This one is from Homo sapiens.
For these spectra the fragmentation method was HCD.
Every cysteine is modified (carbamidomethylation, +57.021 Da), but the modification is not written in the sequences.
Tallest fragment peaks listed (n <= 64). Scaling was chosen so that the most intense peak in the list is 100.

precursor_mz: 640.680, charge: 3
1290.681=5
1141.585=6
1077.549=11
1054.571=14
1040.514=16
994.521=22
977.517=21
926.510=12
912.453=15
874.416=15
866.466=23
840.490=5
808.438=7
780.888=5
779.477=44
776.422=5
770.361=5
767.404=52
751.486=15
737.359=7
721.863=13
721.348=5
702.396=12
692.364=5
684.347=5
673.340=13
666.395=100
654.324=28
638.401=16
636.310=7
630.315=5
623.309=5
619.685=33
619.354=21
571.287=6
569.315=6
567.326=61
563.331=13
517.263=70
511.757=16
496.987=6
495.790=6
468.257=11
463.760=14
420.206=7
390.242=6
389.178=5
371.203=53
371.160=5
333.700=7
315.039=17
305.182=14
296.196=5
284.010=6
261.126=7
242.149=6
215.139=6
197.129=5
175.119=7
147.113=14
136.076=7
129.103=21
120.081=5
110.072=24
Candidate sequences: {"RVDPVVIM[Oxidation]QVIHPDGTK": 0.90}
Modifications: oxidation on M8
Matched intensity: 72%
Protein: NAD-capped RNA hydrolase NUDT12 (NUDT12, Q9BQG2)
Residues the ladder does not order: R1-D3, G15-T16
Labelled peaks:
1290.681=5 unassigned
1141.585=6 unassigned
1077.549=11 unassigned
1054.571=14 b9+
1040.514=16 unassigned
994.521=22 y9+
977.517=21 unassigned
926.510=12 b8+
912.453=15 unassigned
874.416=15 unassigned
866.466=23 y8+
840.490=5 unassigned
808.438=7 b14++
780.888=5 unassigned
779.477=44 b7+
776.422=5 unassigned
770.361=5 unassigned
767.404=52 y7+
751.486=15 a7+
737.359=7 unassigned
721.863=13 unassigned
721.348=5 unassigned
702.396=12 b12++
692.364=5 unassigned
684.347=5 unassigned
673.340=13 unassigned
666.395=100 b6+
654.324=28 y6+
638.401=16 a6+
636.310=7 y6-H2O+
630.315=5 unassigned
623.309=5 unassigned
619.685=33 precursor-CH4SO+++ M+1
619.354=21 precursor-CH4SO+++
571.287=6 y10++
569.315=6 unassigned
567.326=61 b5+
563.331=13 unassigned
517.263=70 y5+
511.757=16 unassigned
496.987=6 unassigned
495.790=6 unassigned
468.257=11 b4+
463.760=14 b8++
420.206=7 y4+
390.242=6 b7++
389.178=5 unassigned
371.203=53 b3+
371.160=5 unassigned
333.700=7 b6++
315.039=17 unassigned
305.182=14 y3+
296.196=5 int. PVV
284.010=6 unassigned
261.126=7 int. IM[Oxidation]
242.149=6 unassigned
215.139=6 unassigned
197.129=5 int. PV
175.119=7 unassigned
147.113=14 y1+
136.076=7 unassigned
129.103=21 y1-H2O+
120.081=5 unassigned
110.072=24 H immonium